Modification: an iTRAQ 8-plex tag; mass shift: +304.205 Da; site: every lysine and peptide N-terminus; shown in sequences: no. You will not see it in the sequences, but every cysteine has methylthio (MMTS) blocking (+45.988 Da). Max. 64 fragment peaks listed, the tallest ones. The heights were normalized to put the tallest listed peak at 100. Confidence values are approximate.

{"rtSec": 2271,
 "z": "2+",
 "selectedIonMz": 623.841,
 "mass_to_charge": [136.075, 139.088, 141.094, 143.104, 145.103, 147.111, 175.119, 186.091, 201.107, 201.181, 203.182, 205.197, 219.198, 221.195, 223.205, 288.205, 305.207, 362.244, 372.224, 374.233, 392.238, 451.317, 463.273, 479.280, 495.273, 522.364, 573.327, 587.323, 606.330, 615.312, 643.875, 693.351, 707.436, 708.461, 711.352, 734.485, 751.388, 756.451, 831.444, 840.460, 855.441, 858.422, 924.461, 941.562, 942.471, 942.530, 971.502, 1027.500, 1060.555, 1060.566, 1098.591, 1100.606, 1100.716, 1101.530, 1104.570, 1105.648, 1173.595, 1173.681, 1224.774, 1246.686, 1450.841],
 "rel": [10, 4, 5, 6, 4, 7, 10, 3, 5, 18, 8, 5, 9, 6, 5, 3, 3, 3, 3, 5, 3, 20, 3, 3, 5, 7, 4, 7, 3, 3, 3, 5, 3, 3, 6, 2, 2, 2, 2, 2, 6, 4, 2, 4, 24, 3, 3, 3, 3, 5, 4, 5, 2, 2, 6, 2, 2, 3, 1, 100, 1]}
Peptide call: SSMTFLTR
Est. probability: 90%
Modified residues: only the fixed ones
Chemical formula: C47[13C]7H91N14[15N]O16S
Monoisotopic mass: 1245.6694 Da
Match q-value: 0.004
From protein: RNA-splicing ligase RtcB homolog (RTCB, Q9Y3I0)
Observed mass: 1245.667 Da
Assignments:
ion	m/z
y1	175.119
whole tag	305.207
y3-NH3	372.224
b1	392.238
b2	479.280
parent-NH3^2	615.312
b4-H2O	693.351
b4	711.352
y6-NH3	751.388
y7	855.441
b5	858.422
b6	971.502

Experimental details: Derived from Homo sapiens. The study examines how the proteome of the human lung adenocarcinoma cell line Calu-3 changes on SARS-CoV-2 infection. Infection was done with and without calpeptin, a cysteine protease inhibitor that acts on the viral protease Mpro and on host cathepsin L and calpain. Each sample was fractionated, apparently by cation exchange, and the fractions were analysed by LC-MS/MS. Recorded for this sample: strain: Calu-3; material: cells. Protease: trypsin. For these measurements the instrument was TripleTOF 5600.